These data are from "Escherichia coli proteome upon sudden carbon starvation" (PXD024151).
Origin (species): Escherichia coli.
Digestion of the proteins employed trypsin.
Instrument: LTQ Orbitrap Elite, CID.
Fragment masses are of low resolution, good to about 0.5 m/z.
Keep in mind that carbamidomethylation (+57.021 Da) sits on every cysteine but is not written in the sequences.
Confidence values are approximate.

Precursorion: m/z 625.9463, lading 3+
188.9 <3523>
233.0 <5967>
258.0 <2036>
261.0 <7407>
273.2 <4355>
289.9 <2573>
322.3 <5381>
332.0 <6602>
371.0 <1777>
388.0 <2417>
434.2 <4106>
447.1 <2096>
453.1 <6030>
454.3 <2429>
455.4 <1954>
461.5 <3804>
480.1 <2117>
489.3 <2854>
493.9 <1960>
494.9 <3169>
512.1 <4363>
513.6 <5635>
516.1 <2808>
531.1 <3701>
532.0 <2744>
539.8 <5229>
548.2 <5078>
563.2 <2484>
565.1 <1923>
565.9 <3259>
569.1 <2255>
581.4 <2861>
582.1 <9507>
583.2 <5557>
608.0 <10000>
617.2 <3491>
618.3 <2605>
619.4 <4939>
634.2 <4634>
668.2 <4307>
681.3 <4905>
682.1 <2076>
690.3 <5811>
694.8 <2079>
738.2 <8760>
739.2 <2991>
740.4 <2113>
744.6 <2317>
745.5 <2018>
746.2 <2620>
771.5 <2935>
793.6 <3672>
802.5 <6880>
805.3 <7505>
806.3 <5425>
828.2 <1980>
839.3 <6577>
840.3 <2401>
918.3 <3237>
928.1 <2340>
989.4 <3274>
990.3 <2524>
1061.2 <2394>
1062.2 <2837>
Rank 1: SGQDTEQVMEHAESATR
Match probability: 99%
Modifications: none | Theoretical neutral mass: 1874.8065 Da | Precursor error: +5.6 ppm | Backbone bonds with an ion: 9 of 16 | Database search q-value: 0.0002 | Species: Escherichia coli | Observed mass: 1874.817 Da
Peak identities:
* 434.2 = y4
* 563.2 = y5
* 634.2 = y6
* 771.5 = y7
* 516.1 = y9++
* 565.9 = y10++
* 694.8 = y12++
* 744.6 = y13++
* 802.5 = y14++
* 273.2 = b3
* 388.0 = b4
* 746.2 = b7
* 258.0 = y2-H2O
* 371.0 = b4-NH3